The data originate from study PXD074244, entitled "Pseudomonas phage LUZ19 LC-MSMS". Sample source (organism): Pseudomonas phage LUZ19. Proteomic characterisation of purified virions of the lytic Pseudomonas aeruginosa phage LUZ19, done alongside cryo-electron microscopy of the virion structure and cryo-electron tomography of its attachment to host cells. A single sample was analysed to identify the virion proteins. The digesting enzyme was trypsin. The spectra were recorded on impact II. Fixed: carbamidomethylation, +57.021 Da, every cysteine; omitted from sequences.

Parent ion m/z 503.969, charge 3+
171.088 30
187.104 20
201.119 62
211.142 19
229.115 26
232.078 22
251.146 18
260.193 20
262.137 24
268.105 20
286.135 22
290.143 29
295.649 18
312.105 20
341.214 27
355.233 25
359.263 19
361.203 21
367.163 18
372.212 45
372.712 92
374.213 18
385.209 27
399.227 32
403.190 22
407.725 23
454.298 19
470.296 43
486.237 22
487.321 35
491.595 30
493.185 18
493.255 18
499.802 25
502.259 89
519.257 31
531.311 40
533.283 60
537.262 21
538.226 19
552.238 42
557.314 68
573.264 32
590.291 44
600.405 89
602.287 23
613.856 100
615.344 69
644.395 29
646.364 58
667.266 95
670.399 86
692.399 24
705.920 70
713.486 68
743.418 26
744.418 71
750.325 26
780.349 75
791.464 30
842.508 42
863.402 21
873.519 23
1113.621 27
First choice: VAILN(+0.98)GVKVLETPR
ID confidence: 99%
Monoisotopic mass: 1508.8926 Da | Intensity explained: 27% | Source protein: Major capsid protein (gp32, A9J7B7) | Organism: Pseudomonas phage | Measured neutral mass: 1508.885 Da | Order not fixed by the main ion series: G6-V7, K8-V9, E11-R14
Peak identities:
385.209,int. LN(+0.98)GV
470.296,int. KVLE
499.802,y9++
502.259,y4
557.314,y10++
613.856,y11++
615.344,y5
670.399,y12++
705.920,y13++
842.508,y7
1113.621,y10